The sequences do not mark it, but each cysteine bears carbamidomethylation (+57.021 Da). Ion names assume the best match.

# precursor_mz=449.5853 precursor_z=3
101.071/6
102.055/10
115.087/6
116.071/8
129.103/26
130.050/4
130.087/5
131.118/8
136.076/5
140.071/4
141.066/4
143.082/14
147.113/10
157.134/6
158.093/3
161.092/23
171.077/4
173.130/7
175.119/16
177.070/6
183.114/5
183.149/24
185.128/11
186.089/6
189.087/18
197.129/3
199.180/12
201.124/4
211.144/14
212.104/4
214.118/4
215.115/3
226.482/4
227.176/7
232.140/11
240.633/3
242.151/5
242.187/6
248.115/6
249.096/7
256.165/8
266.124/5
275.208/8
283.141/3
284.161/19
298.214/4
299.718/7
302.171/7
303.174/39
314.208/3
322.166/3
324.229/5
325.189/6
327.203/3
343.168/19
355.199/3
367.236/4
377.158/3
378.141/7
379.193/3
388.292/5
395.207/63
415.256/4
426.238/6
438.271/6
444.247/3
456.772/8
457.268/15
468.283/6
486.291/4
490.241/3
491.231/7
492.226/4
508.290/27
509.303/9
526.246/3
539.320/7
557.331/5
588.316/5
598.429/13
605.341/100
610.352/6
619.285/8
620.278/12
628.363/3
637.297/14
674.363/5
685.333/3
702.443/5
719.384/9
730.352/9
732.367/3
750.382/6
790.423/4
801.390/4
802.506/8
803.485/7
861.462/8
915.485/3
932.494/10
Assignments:
y1 +R: 175.119
y2 +G: 232.140
y3 +Y: 395.207
y4 +L: 508.290
y5 +P: 605.341
y5++: 303.174
y6 +N: 719.384
y7 +A: 790.423
y8 +A: 861.462
y9 +A: 932.494
b2 +TS: 189.087
b3 +I: 302.171
b4 +L: 415.256
b5 +A: 486.291
b6 +A: 557.331
b7 +A: 628.363
y1-NH3: 158.093
y2-NH3: 215.115
y5-NH3: 588.316
b2-H2O: 171.077
b3-H2O: 284.161
b5-H2O: 468.283
b6-H2O: 539.320
b7-H2O: 610.352
a2: 161.092
int(AA-CO): 115.087
int(AA): 143.082
int(LA-CO): 157.134
int(SI-CO): 173.130
int(SI-H2O): 183.114
int(PL-CO): 183.149
int(LA): 185.128
int(AN): 186.089
int(IL-CO): 199.180
int(SI): 201.124
int(PL): 211.144
int(NP): 212.104
int(AAA): 214.118
int(IL): 227.176
int(LAA): 256.165
int(ANP): 283.141
int(ILA): 298.214
int(SIL): 314.208
int(NPL): 325.189
int(LAAA): 327.203
Imm-Y: 136.076
Best match: TSILAAANPLYGR [near certain]
Modifications: none; Formula: C60H99N17O18; Calculated mass: 1345.7354 Da; Error: -1.0 ppm; Matched intensity: 61%; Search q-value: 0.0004; Protein match: DNA replication licensing factor MCM7 (MCM7, P38132); Species: Saccharomyces cerevisiae; Observed mass: 1345.734 Da

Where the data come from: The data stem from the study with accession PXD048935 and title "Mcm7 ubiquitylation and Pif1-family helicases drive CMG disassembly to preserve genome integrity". Species sampled: Saccharomyces cerevisiae. The study asks which proteins partner with the F-box protein Dia2 of the SCF-Dia2 ubiquitin ligase in budding yeast, and which partners depend on the Dia2 TPR domain. Protein A-tagged Dia2 or Dia2∆TPR was immunoprecipitated from S-phase cell extracts. Controls were TAP tag alone and TAP-tagged Sld5 of the CMG helicase. The sample: strain: W303 background; material: cell extract immunoprecipitate; time: mid S-phase; extract: IgG immunoprecipitation, gel lane cut into 40 slices. Proteolysis was carried out with trypsin. Instrument of acquisition: Orbitrap Exploris 480.